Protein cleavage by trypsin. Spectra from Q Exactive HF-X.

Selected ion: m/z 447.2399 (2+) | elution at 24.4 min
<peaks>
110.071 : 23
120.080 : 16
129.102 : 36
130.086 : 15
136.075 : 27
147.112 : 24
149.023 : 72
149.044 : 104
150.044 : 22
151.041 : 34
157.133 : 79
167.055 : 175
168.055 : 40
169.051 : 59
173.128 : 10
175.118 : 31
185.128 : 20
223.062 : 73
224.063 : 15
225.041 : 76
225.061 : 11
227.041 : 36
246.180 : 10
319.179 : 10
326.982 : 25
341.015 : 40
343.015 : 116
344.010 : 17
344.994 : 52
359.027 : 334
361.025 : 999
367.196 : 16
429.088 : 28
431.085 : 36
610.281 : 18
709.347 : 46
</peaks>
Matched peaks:
129.102,y1-H2O
130.086,y1-NH3
136.075,immonium Y
147.112,y1
157.133,a2
185.128,b2
367.196,y3
610.281,y5
709.347,y6
Ranked matches:
- AIVNEGYK (favoured, 75%)
Precursor neutral mass: 892.465 Da